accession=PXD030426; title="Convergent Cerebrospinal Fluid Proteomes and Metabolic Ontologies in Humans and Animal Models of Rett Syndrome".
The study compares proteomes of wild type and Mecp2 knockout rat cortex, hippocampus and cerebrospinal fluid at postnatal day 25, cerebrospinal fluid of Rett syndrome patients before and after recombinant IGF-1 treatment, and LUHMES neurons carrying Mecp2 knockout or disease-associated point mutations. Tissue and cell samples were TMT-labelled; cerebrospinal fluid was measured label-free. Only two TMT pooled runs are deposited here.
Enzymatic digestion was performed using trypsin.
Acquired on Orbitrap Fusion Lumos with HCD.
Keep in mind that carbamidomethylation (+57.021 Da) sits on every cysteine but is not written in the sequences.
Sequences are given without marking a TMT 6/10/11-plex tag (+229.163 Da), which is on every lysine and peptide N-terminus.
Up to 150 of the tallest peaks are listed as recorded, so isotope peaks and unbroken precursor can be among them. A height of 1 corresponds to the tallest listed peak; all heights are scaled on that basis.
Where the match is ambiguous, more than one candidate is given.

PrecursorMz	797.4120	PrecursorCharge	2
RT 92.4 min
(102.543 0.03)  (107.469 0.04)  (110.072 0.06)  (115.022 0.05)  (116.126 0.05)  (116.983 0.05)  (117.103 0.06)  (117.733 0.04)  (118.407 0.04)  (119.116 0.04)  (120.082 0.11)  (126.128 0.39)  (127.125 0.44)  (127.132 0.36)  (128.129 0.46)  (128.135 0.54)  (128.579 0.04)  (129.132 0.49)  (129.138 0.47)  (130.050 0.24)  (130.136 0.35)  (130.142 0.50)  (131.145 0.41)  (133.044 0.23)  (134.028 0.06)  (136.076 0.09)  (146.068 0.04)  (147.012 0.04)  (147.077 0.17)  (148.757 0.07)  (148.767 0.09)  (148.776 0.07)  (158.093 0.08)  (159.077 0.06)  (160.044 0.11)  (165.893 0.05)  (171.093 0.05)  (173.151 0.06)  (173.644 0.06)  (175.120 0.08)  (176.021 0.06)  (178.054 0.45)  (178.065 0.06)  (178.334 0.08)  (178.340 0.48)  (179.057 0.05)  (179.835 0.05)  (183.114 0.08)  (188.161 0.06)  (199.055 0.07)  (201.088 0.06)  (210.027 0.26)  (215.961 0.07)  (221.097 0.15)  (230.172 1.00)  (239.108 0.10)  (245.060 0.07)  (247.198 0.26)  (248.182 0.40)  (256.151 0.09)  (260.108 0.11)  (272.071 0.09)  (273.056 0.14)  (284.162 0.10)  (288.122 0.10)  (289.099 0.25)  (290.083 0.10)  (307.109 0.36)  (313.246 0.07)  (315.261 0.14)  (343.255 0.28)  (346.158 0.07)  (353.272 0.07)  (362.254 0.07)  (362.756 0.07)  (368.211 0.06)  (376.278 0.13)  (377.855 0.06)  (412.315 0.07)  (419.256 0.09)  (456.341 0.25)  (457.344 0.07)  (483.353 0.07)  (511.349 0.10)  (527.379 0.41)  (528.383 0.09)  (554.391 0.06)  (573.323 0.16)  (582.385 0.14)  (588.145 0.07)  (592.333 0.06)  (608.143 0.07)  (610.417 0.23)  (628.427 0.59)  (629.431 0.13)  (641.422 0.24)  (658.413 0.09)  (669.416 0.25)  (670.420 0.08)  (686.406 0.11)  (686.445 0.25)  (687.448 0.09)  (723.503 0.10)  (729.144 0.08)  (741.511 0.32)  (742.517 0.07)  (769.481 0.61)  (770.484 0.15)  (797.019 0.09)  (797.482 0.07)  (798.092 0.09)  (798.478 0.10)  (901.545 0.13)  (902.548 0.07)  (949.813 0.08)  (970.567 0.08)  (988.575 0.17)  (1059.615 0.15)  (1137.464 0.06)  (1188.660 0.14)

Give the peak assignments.
y1	147.077
y2	307.109
b1	343.255
b2	456.341
b3	527.379
b4	628.427
b5	741.511
b6	901.545
b7	988.575
b8	1059.615
b9	1188.660
y2-H2O	289.099
y2-NH3	290.083
b4-H2O	610.417
b5-H2O	723.503
b7-H2O	970.567
a1	315.261
internal SAE	288.122
C(cam) immonium	133.044
cleaved tag	230.172
reporter ion	126.128
reporter ion	127.125
reporter ion	127.132
reporter ion	128.129
reporter ion	128.135
reporter ion	129.132
reporter ion	129.138
reporter ion	130.136
reporter ion	130.142
reporter ion	131.145
b2 iso1	457.344
b3 iso1	528.383
b4 iso1	629.431
b5 iso1	742.517
b6 iso1	902.548

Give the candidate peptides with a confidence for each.
LLATLCSAEVCQ, near certain, 99%

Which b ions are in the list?
b1, b2, b3, b4, b5, b6, b7, b8 and b9.

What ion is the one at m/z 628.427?
mz=628.427; ion=b4; description=the first 4 residues (LLAT), charge 1+